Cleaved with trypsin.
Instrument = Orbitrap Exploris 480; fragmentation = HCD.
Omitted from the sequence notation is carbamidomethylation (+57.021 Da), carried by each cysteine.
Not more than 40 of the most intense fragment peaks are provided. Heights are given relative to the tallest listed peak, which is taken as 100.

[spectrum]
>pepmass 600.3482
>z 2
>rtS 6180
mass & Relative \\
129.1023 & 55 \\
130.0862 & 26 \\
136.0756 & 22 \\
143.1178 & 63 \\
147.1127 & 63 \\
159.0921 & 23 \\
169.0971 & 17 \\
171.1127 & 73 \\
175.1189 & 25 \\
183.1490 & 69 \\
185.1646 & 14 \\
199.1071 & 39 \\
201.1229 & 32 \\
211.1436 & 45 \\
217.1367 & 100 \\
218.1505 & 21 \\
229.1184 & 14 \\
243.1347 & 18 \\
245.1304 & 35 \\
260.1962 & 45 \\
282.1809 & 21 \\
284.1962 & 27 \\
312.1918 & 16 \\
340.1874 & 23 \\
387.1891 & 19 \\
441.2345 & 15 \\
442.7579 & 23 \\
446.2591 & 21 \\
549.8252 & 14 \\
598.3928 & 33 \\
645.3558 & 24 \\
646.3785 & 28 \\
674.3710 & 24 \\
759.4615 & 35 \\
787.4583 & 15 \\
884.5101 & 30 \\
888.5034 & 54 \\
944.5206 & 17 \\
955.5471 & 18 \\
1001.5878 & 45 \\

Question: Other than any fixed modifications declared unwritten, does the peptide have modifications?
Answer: None.

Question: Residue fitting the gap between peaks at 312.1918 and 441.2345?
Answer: That is a gap of 129.0427, so it matches glutamate (E) (residue mass 129.0426).

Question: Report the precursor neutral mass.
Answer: In daltons, 1198.682, from (m/z − 1.00728) × 2.

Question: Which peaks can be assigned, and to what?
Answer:
171.1127: a2
147.1127: y1
129.1023: y1-H2O
888.5034: y8
260.1962: y2
1001.5878: y9
199.1071: b2
759.4615: y7
646.3785: y6
284.1962: a3
130.0862: y1-NH3
340.1874: int PLE
446.2591: y4
387.1891: int SLAD
312.1918: b3
441.2345: b4
549.8252: y10 2+

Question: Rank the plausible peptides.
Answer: TPLELSLADIK
Estimated confidence: very high

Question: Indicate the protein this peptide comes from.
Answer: Sulfite:cytochrome c oxidoreductase subunit A (sorA, Q1LDM3), residues 115 to 125.

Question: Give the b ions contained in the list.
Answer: b2, b3 and b4.

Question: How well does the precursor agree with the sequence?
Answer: By calculation the m/z is 600.3477, which means an error of +0.8 ppm.